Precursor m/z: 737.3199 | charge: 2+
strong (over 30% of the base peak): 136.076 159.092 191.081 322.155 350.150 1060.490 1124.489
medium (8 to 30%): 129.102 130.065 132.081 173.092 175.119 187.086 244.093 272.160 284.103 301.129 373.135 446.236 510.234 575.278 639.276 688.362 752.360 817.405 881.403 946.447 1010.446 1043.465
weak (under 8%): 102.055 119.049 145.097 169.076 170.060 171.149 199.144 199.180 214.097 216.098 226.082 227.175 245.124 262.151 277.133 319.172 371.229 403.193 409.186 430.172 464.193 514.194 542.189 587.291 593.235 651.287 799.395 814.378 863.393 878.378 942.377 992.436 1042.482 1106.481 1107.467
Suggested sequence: YWNEEIETM[Oxidation]SR, probability 99%
PTMs: oxidation on M9
Calculated mass: 1472.6242 Da
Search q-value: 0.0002
From protein: Phenylacetate--CoA ligase (Cthe_2792, A3DJ62)
Neutral mass: 1472.625 Da
Residues the ladder does not order: Y1-W2
Annotation: 175.12 is y1, 262.15 is y2, 409.19 is y3, 510.23 is y4, 639.28 is y5, 752.36 is y6, 881.40 is y7, 1010.45 is y8, 1124.49 is y9, 350.15 is b2, 464.19 is b3, 593.24 is b4, 245.12 is y2-NH3, 446.24 is y4-CH4SO, 575.28 is y5-CH4SO, 688.36 is y6-CH4SO, 817.41 is y7-CH4SO, 863.39 is y7-H2O, 946.45 is y8-CH4SO, 992.44 is y8-H2O, 1060.49 is y9-CH4SO, 1106.48 is y9-H2O, 1107.47 is y9-NH3, 322.16 is a2, 216.10 is NE-CO internal, 226.08 is NE-H2O internal, 244.09 is NE internal, 301.13 is WN internal, 373.14 is NEE internal, 430.17 is WNE internal, 102.06 is immonium E, 136.08 is immonium Y, 159.09 is immonium W
Probably co-isolated: TAVVILADKEEVGSM[Oxidation]GNTGM[Oxidation]R, 3+, precursor 737.37. Ions: 173.09 is b2, 272.16 is b3, 371.23 is b4, 651.29 is y6, 942.38 is y9

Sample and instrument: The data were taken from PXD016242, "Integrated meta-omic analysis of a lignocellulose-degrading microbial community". Conditions of this sample: organism: SEM1b microbial consortium (Ruminiclostridium thermocellum, Coprothermobacter proteolyticus, Methanothermobacter thermautotrophicus and others); material: cells from culture; medium: spruce cellulose medium; time: 23 h. Peptides were produced with trypsin as the protease. Recorded with HCD fragmentation (instrument: Q Exactive).